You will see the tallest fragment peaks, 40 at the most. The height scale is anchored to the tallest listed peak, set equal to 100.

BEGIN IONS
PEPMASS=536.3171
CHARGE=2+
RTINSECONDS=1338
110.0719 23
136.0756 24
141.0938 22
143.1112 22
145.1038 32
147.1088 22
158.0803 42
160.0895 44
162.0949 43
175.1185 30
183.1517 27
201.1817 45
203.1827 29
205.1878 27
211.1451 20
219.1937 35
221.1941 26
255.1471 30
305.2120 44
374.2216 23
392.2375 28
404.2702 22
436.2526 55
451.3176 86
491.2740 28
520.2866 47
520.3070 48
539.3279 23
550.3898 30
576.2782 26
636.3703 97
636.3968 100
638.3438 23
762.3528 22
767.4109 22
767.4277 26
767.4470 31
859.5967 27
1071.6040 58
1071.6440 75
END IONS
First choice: [iTRAQ8plex]-MPGPLPR (confidence 90%)
Modifications: an iTRAQ 8-plex tag on the N-terminus
Formula: C41[13C]7H82N13[15N]O11S
Calculated mass: 1070.6213 Da
Error: -1.6 ppm
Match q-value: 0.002
Stretches of unproven order: G3-P6
What each peak is: {"y1": 175.12, "y2-NH3": 255.15, "tag ion": 305.21, "b1": 436.25, "y5": 539.33, "y6": 636.37}

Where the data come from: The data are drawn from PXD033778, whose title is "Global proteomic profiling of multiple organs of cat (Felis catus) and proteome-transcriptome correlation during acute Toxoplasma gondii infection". Organism: Felis catus. enzyme=trypsin. The measurements were made on TripleTOF 5600.